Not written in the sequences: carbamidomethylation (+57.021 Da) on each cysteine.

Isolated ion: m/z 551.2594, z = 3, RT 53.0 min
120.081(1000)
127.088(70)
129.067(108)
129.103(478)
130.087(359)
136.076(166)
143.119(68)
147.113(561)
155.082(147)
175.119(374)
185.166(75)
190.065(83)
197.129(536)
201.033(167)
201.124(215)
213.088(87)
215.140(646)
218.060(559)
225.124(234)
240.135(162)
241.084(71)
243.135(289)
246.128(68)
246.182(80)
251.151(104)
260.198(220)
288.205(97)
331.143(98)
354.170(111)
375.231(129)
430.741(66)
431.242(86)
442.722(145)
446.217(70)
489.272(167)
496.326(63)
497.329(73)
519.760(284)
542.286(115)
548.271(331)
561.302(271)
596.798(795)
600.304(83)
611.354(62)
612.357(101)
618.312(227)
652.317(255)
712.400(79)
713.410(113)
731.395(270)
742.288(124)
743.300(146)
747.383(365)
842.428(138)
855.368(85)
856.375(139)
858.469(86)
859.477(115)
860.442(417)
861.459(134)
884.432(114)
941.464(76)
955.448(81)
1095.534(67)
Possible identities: {"GCIEPGPGHWGELSR": "almost certain, 99%"}
Elemental formula: C71H106N22O22S | Mass error: -0.5 ppm | Matched intensity: 31% | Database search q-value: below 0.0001 | Taxon: Homo sapiens | Order not shown by the fragments: G1-C2, G11-E12, L13-S14
Fragment matches:
m/z 175.12: y1
m/z 190.07: a2
m/z 218.06: b2
m/z 331.14: b3
m/z 375.23: y3
m/z 442.72: y7^2
m/z 446.22: internal-PGPGH
m/z 519.76: y9^2
m/z 548.27: y10^2
m/z 561.30: y5
m/z 596.80: y11^2
m/z 652.32: y12-18^2
m/z 747.38: y6
m/z 884.43: y7
m/z 941.46: y8
m/z 1095.53: y10

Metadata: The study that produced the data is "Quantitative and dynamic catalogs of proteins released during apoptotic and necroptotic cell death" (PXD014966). The sample is from Homo sapiens. Experimental condition: time: 7 h; method: label-free. The proteins had been digested by trypsin. Fragmentation was carried out by HCD.